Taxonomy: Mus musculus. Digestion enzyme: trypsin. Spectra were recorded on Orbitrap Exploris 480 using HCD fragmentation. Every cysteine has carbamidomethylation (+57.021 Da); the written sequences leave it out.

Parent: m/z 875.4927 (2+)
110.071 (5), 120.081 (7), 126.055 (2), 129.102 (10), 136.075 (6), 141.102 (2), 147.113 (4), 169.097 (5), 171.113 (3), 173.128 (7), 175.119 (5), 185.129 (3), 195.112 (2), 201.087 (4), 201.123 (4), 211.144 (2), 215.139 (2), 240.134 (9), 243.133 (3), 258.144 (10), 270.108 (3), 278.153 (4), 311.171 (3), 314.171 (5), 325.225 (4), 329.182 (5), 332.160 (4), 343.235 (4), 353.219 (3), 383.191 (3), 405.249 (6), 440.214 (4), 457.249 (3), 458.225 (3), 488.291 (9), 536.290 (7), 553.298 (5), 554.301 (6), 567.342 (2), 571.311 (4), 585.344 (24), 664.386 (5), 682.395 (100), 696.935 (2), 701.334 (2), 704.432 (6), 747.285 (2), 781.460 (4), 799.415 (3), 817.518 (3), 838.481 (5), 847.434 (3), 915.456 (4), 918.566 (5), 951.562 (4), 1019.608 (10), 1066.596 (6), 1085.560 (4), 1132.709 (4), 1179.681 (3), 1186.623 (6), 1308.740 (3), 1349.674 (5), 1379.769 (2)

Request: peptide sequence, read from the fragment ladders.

From precursor m/z 875.4927 and charge 2+, the neutral mass comes to 1748.971 Da.

y series, reading in from the C-terminus, initial value water plus a proton (19.018):
y1 147.113: +128.095 = K
y2 278.153: +131.040 = M
y4 488.291: +210.138 = a gap consistent with L/I + P
y5 585.344: +97.053 = P
y6 682.395: +97.051 = P
y7 781.460: +99.065 = V
y8 838.481: +57.021 = G
y9 951.562: +113.081 = L/I
y10 1066.596: +115.034 = D
y11 1179.681: +113.085 = L/I
y12 1308.740: +129.059 = E
y13 1379.769: +71.029 = A
Taking the last y ion from MH+ leaves 370.21 = an unread stretch

Take a proton (1.007) as the start and read the b series from the N-terminus:
b2 171.113: +170.106 = a gap consistent with A + V, or G + L/I
b3 258.144: +87.031 = S
b ion 571.311: +313.167 = an unread stretch
b ion 799.415: +228.104 = a gap consistent with D + L/I, or E + V, or M + P, or N + N

Across the two ladders, b 258.144 to the complement of y 1379.769: 113.07 = L/I

That gives {170.106}SLAELDLGVPP{210.138}MK; these steps do not settle the rest. Any L could be I.

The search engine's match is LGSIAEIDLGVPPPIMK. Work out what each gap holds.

The gap of 170.106 is LG, calculated 170.106.
The gap of 210.138 is PI, calculated 210.137.
Whole peptide: calculated 1748.975 Da, measured 1748.971.

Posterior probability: 99%
Fragment annotation:
147.11 y1
278.15 y2
488.29 y4
585.34 y5
682.40 y6
781.46 y7
838.48 y8
951.56 y9
1066.60 y10
1179.68 y11
1308.74 y12
1379.77 y13
171.11 b2
258.14 b3
571.31 b6
799.42 b8
129.10 y1-18
240.13 b3-18
353.22 b4-18
553.30 b6-18
173.13 int(SI-28)
185.13 int(IA)
195.11 int(PP)
201.09 int(AE)
201.12 int(SI)
211.14 int(PI)
215.14 int(EI-28)
243.13 int(EI)
314.17 int(IAE)
329.18 int(GSIA)
405.25 int(PPPI)
536.29 int(PPPIM)